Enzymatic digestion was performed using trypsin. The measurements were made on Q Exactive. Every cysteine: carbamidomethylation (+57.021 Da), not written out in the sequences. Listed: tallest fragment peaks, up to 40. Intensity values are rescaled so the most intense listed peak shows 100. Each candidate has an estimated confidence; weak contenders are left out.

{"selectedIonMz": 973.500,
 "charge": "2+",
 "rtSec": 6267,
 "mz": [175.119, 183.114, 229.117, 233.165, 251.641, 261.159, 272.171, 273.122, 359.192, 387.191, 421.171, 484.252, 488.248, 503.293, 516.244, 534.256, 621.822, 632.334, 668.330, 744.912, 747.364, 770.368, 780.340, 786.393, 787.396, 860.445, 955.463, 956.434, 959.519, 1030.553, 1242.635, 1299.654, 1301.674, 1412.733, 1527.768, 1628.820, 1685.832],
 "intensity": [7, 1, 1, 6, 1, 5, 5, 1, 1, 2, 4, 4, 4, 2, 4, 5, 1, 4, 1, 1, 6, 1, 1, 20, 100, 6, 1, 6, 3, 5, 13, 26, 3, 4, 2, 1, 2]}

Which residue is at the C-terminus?
Arginine, symbol R.

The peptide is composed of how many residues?
18 residues in total.

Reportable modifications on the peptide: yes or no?
No modification to report.

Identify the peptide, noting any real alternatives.
LFGTDIGPDAVIDESLQR [99%]

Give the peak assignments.
175.119	y(1)
503.293	y(4)
632.334	y(5)
747.364	y(6)
860.445	y(7)
959.519	y(8)
1030.553	y(9)
1242.635	y(11)
621.822	y(11)^2
1299.654	y(12)
1412.733	y(13)
1527.768	y(14)
1628.820	y(15)
1685.832	y(16)
261.159	b(2)
534.256	b(5)
516.244	b(5)-H2O
233.165	a(2)
421.171	int. FGTD

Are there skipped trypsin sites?
Count: 0.

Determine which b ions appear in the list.
b2 and b5.